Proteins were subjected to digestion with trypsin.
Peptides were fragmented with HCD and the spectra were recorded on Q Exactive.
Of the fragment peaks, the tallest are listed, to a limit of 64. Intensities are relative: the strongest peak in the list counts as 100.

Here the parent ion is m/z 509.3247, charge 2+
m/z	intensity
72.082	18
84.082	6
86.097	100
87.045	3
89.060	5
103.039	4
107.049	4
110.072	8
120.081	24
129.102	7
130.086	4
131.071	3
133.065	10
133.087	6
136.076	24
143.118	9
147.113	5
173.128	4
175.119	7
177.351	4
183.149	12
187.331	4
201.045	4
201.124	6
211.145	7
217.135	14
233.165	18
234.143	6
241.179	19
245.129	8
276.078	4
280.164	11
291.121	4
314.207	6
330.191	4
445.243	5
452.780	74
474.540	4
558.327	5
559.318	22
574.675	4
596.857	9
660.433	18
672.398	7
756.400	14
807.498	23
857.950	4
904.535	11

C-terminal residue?
Lysine, K.

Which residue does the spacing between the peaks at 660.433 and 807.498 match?
For a gap of 147.065, the match is phenylalanine (F), with residue mass 147.068.

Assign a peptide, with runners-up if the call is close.
1) IPFSLLLSK, 0.90

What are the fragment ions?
{"84.082": "imm(K-NH3)", "86.097": "imm(L/I)", "120.081": "imm(F)", "129.102": "y1-H2O+", "130.086": "y1-NH3+", "147.113": "y1+", "173.128": "int(SL-CO)", "183.149": "a2+", "201.124": "int(SL)", "211.145": "b2+", "217.135": "int(PF-CO)", "234.143": "y2+", "245.129": "int(PF)", "314.207": "int(SLL)", "445.243": "b4+", "452.780": "y8++", "558.327": "b5+", "660.433": "y6+", "807.498": "y7+"}